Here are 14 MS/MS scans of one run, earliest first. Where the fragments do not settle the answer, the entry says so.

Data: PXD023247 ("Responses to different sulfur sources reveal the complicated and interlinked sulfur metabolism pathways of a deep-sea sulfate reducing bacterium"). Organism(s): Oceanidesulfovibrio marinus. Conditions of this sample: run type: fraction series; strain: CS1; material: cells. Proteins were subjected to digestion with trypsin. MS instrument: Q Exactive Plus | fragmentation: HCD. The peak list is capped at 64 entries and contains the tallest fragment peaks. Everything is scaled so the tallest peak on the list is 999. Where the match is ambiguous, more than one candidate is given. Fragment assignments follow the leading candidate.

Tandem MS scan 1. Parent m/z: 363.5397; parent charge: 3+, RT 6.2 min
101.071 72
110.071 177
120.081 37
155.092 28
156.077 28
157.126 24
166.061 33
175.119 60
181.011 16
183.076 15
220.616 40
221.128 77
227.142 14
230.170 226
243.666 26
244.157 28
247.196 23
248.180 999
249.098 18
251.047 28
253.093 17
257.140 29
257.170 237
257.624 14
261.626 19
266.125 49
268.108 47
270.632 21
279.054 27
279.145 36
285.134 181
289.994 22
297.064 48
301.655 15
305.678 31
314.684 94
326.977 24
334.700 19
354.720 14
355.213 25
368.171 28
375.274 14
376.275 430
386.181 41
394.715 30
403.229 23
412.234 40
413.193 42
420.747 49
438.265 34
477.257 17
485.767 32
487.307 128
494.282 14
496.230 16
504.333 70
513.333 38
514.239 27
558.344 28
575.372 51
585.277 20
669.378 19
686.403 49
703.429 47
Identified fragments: [(376.275, "y1"), (504.333, "y2"), (575.372, "y3"), (703.429, "y4"), (420.747, "y5^2"), (494.282, "y6^2"), (386.181, "b3"), (514.239, "b4"), (257.624, "b4^2"), (585.277, "b5"), (487.307, "y2-NH3"), (244.157, "y2-NH3^2"), (558.344, "y3-NH3"), (686.403, "y4-NH3"), (412.234, "y5-NH3^2"), (485.767, "y6-NH3^2"), (368.171, "b3-H2O"), (496.230, "b4-H2O"), (221.128, "a2"), (413.193, "internal-FHQ"), (101.071, "immonium Q"), (110.071, "immonium H"), (120.081, "immonium F"), (230.170, "whole tag")]
Hits:
#1 TFHQAQK[+229.1629], probability 99%
Mods: a TMT 6/10/11-plex tag on K7; Bond coverage: 6 of 6; Species: Oceanidesulfovibrio marinus; Observed mass: 1087.597 Da

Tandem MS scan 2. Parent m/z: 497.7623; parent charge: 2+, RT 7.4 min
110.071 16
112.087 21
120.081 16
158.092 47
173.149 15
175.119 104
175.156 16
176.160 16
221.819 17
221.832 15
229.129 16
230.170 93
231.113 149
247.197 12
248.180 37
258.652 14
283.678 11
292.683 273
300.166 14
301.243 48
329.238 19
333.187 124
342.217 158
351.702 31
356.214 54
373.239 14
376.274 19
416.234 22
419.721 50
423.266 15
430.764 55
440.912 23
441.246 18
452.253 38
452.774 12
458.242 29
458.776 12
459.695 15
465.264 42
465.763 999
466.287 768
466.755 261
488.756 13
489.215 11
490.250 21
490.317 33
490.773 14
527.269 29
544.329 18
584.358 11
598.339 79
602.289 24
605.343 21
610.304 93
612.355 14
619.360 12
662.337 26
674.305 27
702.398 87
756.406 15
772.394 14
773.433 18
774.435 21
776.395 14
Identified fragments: [(175.119, "y1"), (333.187, "y3"), (329.238, "b1"), (662.337, "b4"), (158.092, "y1-NH3"), (229.129, "y2-NH3"), (602.289, "y6-CH4SO"), (598.339, "b4-CH4SO"), (756.406, "b6-CH4SO"), (301.243, "a1"), (465.763, "prec-CH4SO^2"), (488.756, "prec-H2O^2"), (112.087, "immonium R-NH3"), (230.170, "whole tag")]
Hits:
#1 [+229.1629]-VAM[+15.9949]DSAR, probability 25%
Observed mass: 993.510 Da

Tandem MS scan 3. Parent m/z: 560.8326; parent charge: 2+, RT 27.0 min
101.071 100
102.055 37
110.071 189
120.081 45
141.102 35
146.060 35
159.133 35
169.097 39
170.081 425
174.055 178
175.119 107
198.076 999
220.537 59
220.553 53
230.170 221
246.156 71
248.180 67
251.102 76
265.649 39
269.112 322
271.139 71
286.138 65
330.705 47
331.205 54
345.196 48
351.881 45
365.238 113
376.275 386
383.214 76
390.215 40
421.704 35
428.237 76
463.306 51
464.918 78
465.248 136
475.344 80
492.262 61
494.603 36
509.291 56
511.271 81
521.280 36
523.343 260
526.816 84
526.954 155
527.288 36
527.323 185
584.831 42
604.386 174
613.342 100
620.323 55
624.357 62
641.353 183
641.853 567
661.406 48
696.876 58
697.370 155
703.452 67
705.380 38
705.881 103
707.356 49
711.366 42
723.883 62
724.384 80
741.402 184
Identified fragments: [(376.275, "y1"), (475.344, "y2"), (604.386, "y3"), (703.452, "y4"), (271.139, "b3"), (102.055, "immonium E"), (120.081, "immonium F"), (230.170, "whole tag")]
Hits:
#1 VGNFVEVK[+229.1629], probability 75%
Observed mass: 1119.651 Da

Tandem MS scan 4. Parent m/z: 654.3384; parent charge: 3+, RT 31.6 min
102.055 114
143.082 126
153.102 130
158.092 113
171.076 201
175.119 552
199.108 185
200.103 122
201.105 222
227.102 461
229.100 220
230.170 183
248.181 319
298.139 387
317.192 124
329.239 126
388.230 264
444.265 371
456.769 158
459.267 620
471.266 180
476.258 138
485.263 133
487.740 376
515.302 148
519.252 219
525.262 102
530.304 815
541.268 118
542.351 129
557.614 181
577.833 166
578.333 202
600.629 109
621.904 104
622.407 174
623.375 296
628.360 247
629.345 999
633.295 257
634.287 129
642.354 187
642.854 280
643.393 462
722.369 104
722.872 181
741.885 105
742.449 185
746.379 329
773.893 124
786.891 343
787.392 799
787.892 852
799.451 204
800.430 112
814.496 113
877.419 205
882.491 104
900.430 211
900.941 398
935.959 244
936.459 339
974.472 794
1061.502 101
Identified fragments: [(175.119, "y1"), (519.252, "y4"), (633.295, "y5"), (746.379, "y6"), (877.419, "y7"), (974.472, "y8"), (487.740, "y8^2"), (1061.502, "y9"), (329.239, "b1"), (444.265, "b2"), (515.302, "b3"), (629.345, "b4"), (799.451, "b6"), (158.092, "y1-NH3"), (882.491, "b7-H2O"), (102.055, "immonium E"), (230.170, "whole tag")]
Hits:
#1 [+229.1629]-VN[+0.9840]ANIGTSPMLNNTER, probability 99%
Mods: a TMT 6/10/11-plex tag on the N-terminus and deamidation on N2; Bond coverage: 12 of 15; Observed mass: 1959.993 Da

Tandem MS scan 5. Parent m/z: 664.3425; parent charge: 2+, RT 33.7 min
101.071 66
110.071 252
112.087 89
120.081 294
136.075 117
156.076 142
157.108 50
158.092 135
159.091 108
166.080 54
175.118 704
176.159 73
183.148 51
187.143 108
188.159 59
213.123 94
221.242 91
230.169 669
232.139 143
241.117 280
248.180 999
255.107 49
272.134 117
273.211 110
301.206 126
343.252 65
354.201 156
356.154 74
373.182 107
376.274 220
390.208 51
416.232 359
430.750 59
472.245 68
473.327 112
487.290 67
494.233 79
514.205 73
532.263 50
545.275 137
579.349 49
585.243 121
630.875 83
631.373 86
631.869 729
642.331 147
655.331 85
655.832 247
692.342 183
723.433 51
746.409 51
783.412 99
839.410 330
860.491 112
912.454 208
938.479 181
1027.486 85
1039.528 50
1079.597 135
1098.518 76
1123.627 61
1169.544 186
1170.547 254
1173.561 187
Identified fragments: [(175.118, "y1"), (390.208, "y3"), (783.412, "y6"), (912.454, "y7"), (1027.486, "y8"), (301.206, "b1"), (416.232, "b2"), (545.275, "b3"), (692.342, "b4"), (839.410, "b5"), (938.479, "b6"), (1039.528, "b7"), (157.108, "y1-H2O"), (158.092, "y1-NH3"), (272.134, "y2-NH3"), (373.182, "y3-NH3"), (472.245, "y4-NH3"), (273.211, "a1"), (655.832, "prec-NH3^2"), (112.087, "immonium R-NH3"), (120.081, "immonium F"), (230.169, "whole tag")]
Hits:
#1 [+229.1629]-ADQ[+0.9840]FFVTNR, probability 90%
Mods: a TMT 6/10/11-plex tag on the N-terminus and deamidation on Q3; Bond coverage: 8 of 8; Species: Oceanidesulfovibrio marinus; Observed mass: 1326.670 Da

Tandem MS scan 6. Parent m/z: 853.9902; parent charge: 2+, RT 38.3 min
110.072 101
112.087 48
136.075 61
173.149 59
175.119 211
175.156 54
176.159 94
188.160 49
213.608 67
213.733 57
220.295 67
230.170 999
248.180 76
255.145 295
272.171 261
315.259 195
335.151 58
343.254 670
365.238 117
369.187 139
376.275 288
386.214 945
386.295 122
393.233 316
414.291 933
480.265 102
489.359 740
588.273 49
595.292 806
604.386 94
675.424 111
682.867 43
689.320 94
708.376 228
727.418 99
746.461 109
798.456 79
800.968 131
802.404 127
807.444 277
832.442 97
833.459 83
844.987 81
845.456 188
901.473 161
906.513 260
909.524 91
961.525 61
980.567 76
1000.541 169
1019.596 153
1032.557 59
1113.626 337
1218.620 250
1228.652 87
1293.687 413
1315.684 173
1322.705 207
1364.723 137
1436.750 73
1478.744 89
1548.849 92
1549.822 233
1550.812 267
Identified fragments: [(376.275, "y1"), (489.359, "y2"), (604.386, "y3"), (675.424, "y4"), (746.461, "y5"), (909.524, "y6"), (980.567, "y7"), (1293.687, "y10"), (1364.723, "y11"), (682.867, "y11^2"), (343.254, "b1"), (414.291, "b2"), (727.418, "b5"), (798.456, "b6"), (961.525, "b7"), (1032.557, "b8"), (1218.620, "b10"), (315.259, "a1"), (386.295, "a2"), (844.987, "prec-H2O^2"), (136.075, "immonium Y"), (230.170, "whole tag")]
Hits:
#1 [+229.1629]-LAPSEAYAADLK[+229.1629], probability 99%
Mods: a TMT 6/10/11-plex tag on the N-terminus and a TMT 6/10/11-plex tag on K12; Bond coverage: 9 of 11; Observed mass: 1705.966 Da

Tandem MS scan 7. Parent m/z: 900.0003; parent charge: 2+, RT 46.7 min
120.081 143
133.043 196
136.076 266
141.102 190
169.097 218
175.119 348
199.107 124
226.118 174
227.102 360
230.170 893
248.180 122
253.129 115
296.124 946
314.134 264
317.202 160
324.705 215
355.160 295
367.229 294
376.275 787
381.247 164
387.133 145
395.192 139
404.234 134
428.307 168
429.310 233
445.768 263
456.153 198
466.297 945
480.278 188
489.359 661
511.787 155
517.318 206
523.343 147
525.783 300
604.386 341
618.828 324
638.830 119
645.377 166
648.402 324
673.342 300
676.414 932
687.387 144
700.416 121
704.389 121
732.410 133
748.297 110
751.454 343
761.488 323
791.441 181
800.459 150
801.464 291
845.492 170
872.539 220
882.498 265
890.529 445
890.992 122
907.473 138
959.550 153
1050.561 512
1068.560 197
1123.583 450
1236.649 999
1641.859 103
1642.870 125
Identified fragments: [(175.119, "y1"), (676.414, "y6"), (791.441, "y7"), (317.202, "b1"), (404.234, "b2"), (517.318, "b3"), (645.377, "b4"), (732.410, "b5"), (845.492, "b6"), (1123.583, "b8"), (1050.561, "y9-NH3"), (525.783, "y9-NH3^2"), (890.992, "prec-H2O^2"), (120.081, "immonium F"), (136.076, "immonium Y"), (230.170, "whole tag")]
Hits:
#1 [+229.1629]-SSIQSLYN[+0.9840]AVFLAR, probability 99%
Mods: a TMT 6/10/11-plex tag on the N-terminus and deamidation on N8; Bond coverage: 9 of 13; Observed mass: 1797.986 Da

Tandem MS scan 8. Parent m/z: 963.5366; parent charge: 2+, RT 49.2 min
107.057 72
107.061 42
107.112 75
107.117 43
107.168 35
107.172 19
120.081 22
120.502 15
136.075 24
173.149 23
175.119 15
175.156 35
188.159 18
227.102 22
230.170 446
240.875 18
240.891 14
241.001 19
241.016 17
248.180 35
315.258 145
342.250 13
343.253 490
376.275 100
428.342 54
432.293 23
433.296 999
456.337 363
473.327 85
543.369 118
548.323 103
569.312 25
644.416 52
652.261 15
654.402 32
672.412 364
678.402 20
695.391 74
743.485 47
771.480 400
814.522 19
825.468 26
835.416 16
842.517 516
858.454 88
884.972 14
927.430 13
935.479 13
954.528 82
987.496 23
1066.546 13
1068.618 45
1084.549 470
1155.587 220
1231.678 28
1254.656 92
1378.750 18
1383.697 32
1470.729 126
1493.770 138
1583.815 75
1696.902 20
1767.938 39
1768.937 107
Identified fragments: [(376.275, "y1"), (433.296, "y2"), (548.323, "y3"), (695.391, "y4"), (858.454, "y5"), (987.496, "y6"), (1084.549, "y7"), (1155.587, "y8"), (1254.656, "y9"), (1383.697, "y10"), (1470.729, "y11"), (1583.815, "y12"), (343.253, "b1"), (456.337, "b2"), (543.369, "b3"), (672.412, "b4"), (771.480, "b5"), (842.517, "b6"), (1068.618, "b8"), (1231.678, "b9"), (1378.750, "b10"), (1493.770, "b11"), (1066.546, "y7-H2O"), (654.402, "b4-H2O"), (315.258, "a1"), (428.342, "a2"), (644.416, "a4"), (743.485, "a5"), (814.522, "a6"), (954.528, "prec-H2O^2"), (227.102, "internal-PQ[+0.9840]"), (652.261, "internal-PQ[+0.9840]YFD"), (120.081, "immonium F"), (136.075, "immonium Y"), (230.170, "whole tag")]
Hits:
#1 [+229.1629]-LISEVAPQ[+0.9840]YFDGK[+229.1629], probability 99%
Mods: a TMT 6/10/11-plex tag on the N-terminus, deamidation on Q8 and a TMT 6/10/11-plex tag on K13; Bond coverage: 12 of 12; Species: Oceanidesulfovibrio marinus; Observed mass: 1925.059 Da

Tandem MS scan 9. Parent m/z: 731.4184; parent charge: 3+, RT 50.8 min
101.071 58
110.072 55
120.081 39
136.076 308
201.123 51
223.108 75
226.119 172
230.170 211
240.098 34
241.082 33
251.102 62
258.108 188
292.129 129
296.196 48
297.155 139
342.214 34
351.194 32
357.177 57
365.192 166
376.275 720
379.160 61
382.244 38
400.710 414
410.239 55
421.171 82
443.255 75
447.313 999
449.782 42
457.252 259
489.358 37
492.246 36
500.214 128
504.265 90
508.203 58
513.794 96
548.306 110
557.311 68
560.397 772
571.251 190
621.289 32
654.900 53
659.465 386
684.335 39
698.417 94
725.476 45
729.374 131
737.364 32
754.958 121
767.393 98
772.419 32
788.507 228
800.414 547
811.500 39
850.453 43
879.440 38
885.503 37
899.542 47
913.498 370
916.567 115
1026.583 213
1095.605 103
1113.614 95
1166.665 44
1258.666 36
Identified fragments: [(376.275, "y1"), (447.313, "y2"), (560.397, "y3"), (659.465, "y4"), (788.507, "y5"), (916.567, "y6"), (1166.665, "y8"), (504.265, "b2"), (729.374, "b4"), (800.414, "b5"), (913.498, "b6"), (1026.583, "b7"), (1113.614, "b8"), (899.542, "y6-NH3"), (449.782, "y6-H2O^2"), (1095.605, "b8-H2O"), (1258.666, "b9-H2O"), (772.419, "a5"), (885.503, "a6"), (201.123, "internal-LS"), (223.108, "internal-SY-CO"), (226.119, "internal-PQ"), (240.098, "internal-QE-H2O"), (251.102, "internal-SY"), (258.108, "internal-QE"), (292.129, "internal-YQ"), (297.155, "internal-PQA"), (357.177, "internal-QEV"), (379.160, "internal-SYQ"), (410.239, "internal-PQAI"), (421.171, "internal-YQE"), (492.246, "internal-LSYQ"), (508.203, "internal-SYQE"), (101.071, "immonium Q"), (136.076, "immonium Y"), (230.170, "whole tag")]
Hits:
#1 [+229.1629]-Q[-17.0265]YPQAILSYQEVIAK[+229.1629], probability 65%
#2 [+229.1629]-QYPQ[-17.0265]AILSYQEVIAK[+229.1629], probability 5%
Observed mass: 2191.233 Da

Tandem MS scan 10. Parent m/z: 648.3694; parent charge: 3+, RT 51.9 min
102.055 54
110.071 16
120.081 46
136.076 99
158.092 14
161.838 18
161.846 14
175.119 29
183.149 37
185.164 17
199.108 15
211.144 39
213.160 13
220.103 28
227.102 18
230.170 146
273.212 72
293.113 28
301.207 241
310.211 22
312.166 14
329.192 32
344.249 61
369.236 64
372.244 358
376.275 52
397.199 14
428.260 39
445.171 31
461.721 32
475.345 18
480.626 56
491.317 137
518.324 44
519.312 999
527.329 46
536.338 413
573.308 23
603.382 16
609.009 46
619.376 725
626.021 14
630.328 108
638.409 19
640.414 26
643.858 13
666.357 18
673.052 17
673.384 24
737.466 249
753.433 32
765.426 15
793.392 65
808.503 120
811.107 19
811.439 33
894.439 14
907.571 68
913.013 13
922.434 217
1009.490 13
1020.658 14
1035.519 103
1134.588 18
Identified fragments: [(175.119, "y1"), (329.192, "y3"), (428.260, "y4"), (527.329, "y5"), (640.414, "y6"), (737.466, "y7"), (369.236, "y7^2"), (808.503, "y8"), (907.571, "y9"), (1020.658, "y10"), (630.328, "b4"), (793.392, "b5"), (922.434, "b6"), (1035.519, "b7"), (1134.588, "b8"), (158.092, "y1-NH3"), (312.166, "y3-NH3"), (894.439, "a6"), (310.211, "internal-PLV"), (102.055, "immonium E"), (136.076, "immonium Y"), (230.170, "whole tag")]
Hits:
#1 [+229.1629]-VDGEYELVAPLVVGPR with an M+1 precursor, probability 99%
Mods: a TMT 6/10/11-plex tag on the N-terminus; Bond coverage: 11 of 15; Species: Oceanidesulfovibrio marinus; Observed mass: 1942.086 Da (M+1 peak)

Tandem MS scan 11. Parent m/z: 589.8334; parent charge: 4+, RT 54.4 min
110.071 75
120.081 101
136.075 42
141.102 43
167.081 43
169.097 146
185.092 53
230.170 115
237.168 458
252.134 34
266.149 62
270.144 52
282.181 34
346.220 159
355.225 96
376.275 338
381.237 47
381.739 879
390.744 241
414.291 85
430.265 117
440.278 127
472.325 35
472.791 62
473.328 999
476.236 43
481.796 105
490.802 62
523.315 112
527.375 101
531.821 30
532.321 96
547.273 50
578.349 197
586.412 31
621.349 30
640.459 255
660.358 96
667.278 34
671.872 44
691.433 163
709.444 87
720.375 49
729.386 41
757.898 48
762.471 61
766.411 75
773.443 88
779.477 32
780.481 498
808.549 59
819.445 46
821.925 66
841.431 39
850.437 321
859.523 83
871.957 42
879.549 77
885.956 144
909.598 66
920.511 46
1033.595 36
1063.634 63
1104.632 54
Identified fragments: [(376.275, "y1"), (473.328, "y2"), (237.168, "y2^2"), (586.412, "y3"), (476.236, "b2"), (547.273, "b3"), (660.358, "b4"), (773.443, "b5"), (920.511, "b6"), (1033.595, "b7"), (1104.632, "b8"), (621.349, "b9^2"), (671.872, "b10^2"), (729.386, "b11^2"), (757.898, "b12^2"), (821.925, "b13^2"), (850.437, "b14^2"), (885.956, "b15^2"), (720.375, "b11-H2O^2"), (841.431, "b14-H2O^2"), (282.181, "internal-ALP"), (110.071, "immonium H"), (120.081, "immonium F"), (230.170, "whole tag")]
Hits:
#1 [+229.1629]-MN[+0.9840]AILFLAHTDGQGALPK[+229.1629], probability 95%
Mods: a TMT 6/10/11-plex tag on the N-terminus, deamidation on N2 and a TMT 6/10/11-plex tag on K18; Bond coverage: 16 of 17; Observed mass: 2355.304 Da

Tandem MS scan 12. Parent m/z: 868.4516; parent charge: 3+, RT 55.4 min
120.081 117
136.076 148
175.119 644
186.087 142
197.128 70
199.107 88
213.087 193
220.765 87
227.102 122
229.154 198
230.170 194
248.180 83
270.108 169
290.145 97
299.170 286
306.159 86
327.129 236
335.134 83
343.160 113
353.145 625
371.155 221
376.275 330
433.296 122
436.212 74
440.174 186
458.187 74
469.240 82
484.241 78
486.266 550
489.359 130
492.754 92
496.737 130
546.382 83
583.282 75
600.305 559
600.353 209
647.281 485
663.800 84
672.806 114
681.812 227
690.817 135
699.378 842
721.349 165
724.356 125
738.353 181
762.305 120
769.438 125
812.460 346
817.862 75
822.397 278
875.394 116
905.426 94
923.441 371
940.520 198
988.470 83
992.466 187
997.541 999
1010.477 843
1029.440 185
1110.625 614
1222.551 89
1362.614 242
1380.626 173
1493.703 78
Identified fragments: [(175.119, "y1"), (290.145, "y2"), (486.266, "y4"), (600.305, "y5"), (699.378, "y6"), (812.460, "y7"), (940.520, "y8"), (997.541, "y9"), (1110.625, "y10"), (721.349, "b3"), (822.397, "b4"), (923.441, "b5"), (1010.477, "b6"), (1222.551, "b8"), (1380.626, "b10"), (1493.703, "b11"), (469.240, "y4-NH3"), (583.282, "y5-NH3"), (905.426, "b5-H2O"), (992.466, "b6-H2O"), (1362.614, "b10-H2O"), (186.087, "internal-GQ"), (197.128, "internal-PV"), (213.087, "internal-PD"), (270.108, "internal-PDG"), (299.170, "internal-LGQ"), (371.155, "internal-PDGT"), (484.241, "internal-PDGTI"), (230.170, "whole tag")]
Hits:
#1 [+229.1629]-SW[+31.9898]WTTSPDGTILGQIVNPVDR, probability 45%
#2 [+229.1629]-SWW[+31.9898]TTSPDGTILGQIVNPVDR, probability 45%
Species: Oceanidesulfovibrio marinus; Observed mass: 2602.333 Da

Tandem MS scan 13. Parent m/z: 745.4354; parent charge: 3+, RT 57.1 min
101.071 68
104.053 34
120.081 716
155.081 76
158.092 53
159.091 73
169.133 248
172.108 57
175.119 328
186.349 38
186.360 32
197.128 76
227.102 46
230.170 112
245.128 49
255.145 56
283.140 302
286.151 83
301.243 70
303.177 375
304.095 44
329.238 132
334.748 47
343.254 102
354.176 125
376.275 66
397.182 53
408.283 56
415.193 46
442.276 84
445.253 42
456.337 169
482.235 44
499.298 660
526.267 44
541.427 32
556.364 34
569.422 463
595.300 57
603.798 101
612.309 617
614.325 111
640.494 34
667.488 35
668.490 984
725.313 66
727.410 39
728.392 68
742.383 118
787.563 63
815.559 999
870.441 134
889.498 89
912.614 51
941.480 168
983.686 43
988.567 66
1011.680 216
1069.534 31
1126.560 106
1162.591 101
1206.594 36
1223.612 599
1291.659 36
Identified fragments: [(175.119, "y1"), (442.276, "y4"), (499.298, "y5"), (614.325, "y6"), (742.383, "y7"), (870.441, "y8"), (941.480, "y9"), (1069.534, "y10"), (1126.560, "y11"), (1223.612, "y12"), (612.309, "y12^2"), (343.254, "b1"), (456.337, "b2"), (569.422, "b3"), (668.490, "b4"), (815.559, "b5"), (912.614, "b6"), (1011.680, "b7"), (158.092, "y1-NH3"), (526.267, "y10-H2O^2"), (1206.594, "y12-NH3"), (603.798, "y12-NH3^2"), (541.427, "a3"), (640.494, "a4"), (787.563, "a5"), (983.686, "a7"), (155.081, "internal-PG"), (169.133, "internal-PV-CO"), (197.128, "internal-PV"), (245.128, "internal-FP"), (283.140, "internal-PGQ"), (354.176, "internal-PGQA"), (482.235, "internal-PGQAQ"), (101.071, "immonium Q"), (120.081, "immonium F"), (230.170, "whole tag")]
Hits:
#1 [+229.1629]-LLLVFPVPGQAQQDGPGLR, probability 99%
Mods: a TMT 6/10/11-plex tag on the N-terminus; Bond coverage: 16 of 18; Observed mass: 2233.284 Da

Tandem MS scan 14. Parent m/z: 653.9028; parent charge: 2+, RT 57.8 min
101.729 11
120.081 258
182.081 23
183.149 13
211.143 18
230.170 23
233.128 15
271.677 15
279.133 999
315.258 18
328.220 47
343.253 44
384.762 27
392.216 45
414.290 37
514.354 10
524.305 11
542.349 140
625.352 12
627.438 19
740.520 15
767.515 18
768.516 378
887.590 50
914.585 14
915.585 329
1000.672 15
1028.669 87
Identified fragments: [(182.081, "y1"), (279.133, "y2"), (392.216, "y3"), (343.253, "b1"), (414.290, "b2"), (542.349, "b3"), (768.516, "b5"), (915.585, "b6"), (1028.669, "b7"), (315.258, "a1"), (514.354, "a3"), (740.520, "a5"), (887.590, "a6"), (1000.672, "a7"), (183.149, "internal-LP-CO"), (211.143, "internal-LP"), (120.081, "immonium F"), (230.170, "whole tag")]
Hits:
#1 [+229.1629]-IAQLLFLPY, probability 99%
Mods: a TMT 6/10/11-plex tag on the N-terminus; Bond coverage: 7 of 8; Observed mass: 1305.791 Da